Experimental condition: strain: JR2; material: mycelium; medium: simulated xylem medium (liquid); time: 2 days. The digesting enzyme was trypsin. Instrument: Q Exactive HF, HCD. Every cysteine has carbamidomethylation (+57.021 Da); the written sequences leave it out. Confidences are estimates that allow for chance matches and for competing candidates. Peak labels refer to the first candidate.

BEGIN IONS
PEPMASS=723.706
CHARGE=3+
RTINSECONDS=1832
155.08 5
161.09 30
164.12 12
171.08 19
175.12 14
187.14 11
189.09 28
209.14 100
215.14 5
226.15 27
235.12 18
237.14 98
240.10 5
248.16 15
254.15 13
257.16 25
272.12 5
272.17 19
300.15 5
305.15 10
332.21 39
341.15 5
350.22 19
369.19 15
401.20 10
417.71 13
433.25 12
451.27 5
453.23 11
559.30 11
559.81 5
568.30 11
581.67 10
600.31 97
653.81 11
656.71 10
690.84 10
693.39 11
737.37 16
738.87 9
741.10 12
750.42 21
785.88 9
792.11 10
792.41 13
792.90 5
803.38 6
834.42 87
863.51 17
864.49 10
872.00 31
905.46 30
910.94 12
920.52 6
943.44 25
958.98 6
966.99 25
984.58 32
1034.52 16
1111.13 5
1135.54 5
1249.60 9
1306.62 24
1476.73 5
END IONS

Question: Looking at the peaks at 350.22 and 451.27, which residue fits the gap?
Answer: gap=101.05; residue=threonine (T); residue mass=101.05

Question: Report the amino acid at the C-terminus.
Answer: That is arginine (R).

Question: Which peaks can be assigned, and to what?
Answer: 175.12 y1 +R | 600.31 y5 | 737.37 y6 +H | 369.19 y6(2+) | 834.42 y7 +P | 417.71 y7(2+) | 905.46 y8 +A | 453.23 y8(2+) | 1034.52 y9 +E | 1135.54 y10 +T | 1249.60 y11 +N | 1306.62 y12 +G | 653.81 y12(2+) | 1476.73 y14 +GI | 738.87 y14(2+) | 803.38 y15(2+) +E | 966.99 y18(2+) +ITI | 237.14 b2 +HV | 350.22 b3 +I | 451.27 b4 +T | 693.39 b6 +IE | 750.42 b7 +G | 863.51 b8 +I | 920.52 b9 +G | 568.30 b11(2+) +NT | 332.21 b3-18 | 433.25 b4-18 | 559.30 b11-18(2+) | 209.14 a2 | 187.14 int(IT-28) | 215.14 int(IT) | 235.12 int(PH) | 300.15 int(IEG) | 401.20 int(TIEG)

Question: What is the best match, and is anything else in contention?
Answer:
1. HVITIEGIGNTEAPHPAQER	very strong, 99%

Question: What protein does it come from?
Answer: xanthine dehydrogenase (BJF96_g3895, A0AA44WL17), residues 103 to 122; number of other genes with the same peptide: 1.

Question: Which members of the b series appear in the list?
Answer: b2, b3, b4, b6, b7, b8, b9 and b11.

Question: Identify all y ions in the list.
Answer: y1, y5, y6, y7, y8, y9, y10, y11, y12, y14, y15 and y18.

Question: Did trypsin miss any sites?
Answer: None.